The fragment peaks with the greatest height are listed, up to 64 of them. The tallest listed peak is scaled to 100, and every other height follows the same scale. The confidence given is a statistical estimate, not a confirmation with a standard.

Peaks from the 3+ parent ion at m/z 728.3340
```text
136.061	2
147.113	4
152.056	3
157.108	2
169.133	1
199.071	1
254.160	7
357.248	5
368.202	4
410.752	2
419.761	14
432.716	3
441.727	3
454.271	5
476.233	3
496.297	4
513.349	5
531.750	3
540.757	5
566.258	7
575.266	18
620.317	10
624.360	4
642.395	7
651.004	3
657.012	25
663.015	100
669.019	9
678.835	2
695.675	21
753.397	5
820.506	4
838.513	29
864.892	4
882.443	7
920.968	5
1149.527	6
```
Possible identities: {"RPNKQEES(+79.97)ES(+79.97)PVERPLK": 0.99}
Modifications: phosphorylation on S8 and phosphorylation on S10
Formula: C85H145N27O36P2
Monoisotopic mass: 2181.9821 Da
Mass error: -0.9 ppm
Intensity explained: 42%
Cleavages seen: 11 of 16
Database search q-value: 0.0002
Organism: Homo sapiens
Residues whose order the peaks leave open: R1-P2, S8-S10, P11-V12, P15-L16
Fragment matches: 147.113 [y1], 254.160 [b2], 357.248 [y3], 368.202 [b3], 410.752 [y7-H2O++], 419.761 [y7++], 432.716 [b7-H2O++], 441.727 [b7++], 454.271 [y8-H3PO4++], 476.233 [b8-H3PO4++], 496.297 [b4], 513.349 [y4], 540.757 [b9-H3PO4++], 624.360 [b5], 642.395 [y5], 695.675 [p-H3PO4+++], 753.397 [b6], 820.506 [y7-H2O], 838.513 [y7], 864.892 [b14-H3PO4++], 882.443 [b7]

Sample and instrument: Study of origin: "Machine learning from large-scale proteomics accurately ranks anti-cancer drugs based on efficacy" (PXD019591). In terms of species, the sample is from Homo sapiens. Sample conditions: material: cancer cell line. Proteolysis was carried out with trypsin. The instrument used was Q Exactive Plus.